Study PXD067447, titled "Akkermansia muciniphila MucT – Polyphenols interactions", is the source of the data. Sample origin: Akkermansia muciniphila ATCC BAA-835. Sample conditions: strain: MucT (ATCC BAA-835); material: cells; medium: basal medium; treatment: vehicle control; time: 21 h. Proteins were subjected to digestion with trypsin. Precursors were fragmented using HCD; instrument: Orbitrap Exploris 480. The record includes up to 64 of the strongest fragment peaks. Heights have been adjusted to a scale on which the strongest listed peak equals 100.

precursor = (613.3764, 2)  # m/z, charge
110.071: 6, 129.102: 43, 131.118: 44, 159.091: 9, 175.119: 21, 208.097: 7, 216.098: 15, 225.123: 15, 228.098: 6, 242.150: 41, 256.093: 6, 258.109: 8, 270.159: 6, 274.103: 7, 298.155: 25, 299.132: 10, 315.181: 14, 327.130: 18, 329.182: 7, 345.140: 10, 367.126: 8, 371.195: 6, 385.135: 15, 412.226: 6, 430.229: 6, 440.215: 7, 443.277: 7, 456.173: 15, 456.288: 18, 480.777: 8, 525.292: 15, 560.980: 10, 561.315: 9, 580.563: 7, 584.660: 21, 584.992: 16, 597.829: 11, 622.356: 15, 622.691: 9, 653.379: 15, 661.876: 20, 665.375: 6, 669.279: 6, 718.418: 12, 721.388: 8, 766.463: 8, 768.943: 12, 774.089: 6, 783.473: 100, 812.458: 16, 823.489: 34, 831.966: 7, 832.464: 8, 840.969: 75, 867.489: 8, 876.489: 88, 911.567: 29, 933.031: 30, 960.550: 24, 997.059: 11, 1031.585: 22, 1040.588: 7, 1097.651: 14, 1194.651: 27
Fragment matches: y1 +R = 175.119 | y7 = 783.473 | y8 +K = 911.567 | y8^2 = 456.288 | y9 +W = 1097.651 | b2 +KW = 315.181 | b3 +K = 443.277 | b2-NH3 = 298.155 | imm. W = 159.091
ID: KWKPELGVIR
Posterior probability: 90%
Runners-up: none
Modified residues: none
Molecular formula: C58H96N16O13
Precursor mass error: +3.2 ppm
Share of listed intensity explained: 21%
Bonds covered: 4 of 9
From protein: Glucan endo-1,3-beta-D-glucosidase (Amuc_0724, B2UQ26)
Location: 35-44
Organism: Akkermansia muciniphila
Measured neutral mass: 1224.738 Da
Probably mixed in: LQESGALAGSTLKYAHGLKNVHR, charge 4, m/z 613.34; its peaks: b2 = 242.150 | b3 = 371.195 | y4 = 525.292 | y6 = 766.463 | y7 = 823.489 | y8 = 960.550 | y9 = 1031.585 | y10 = 1194.651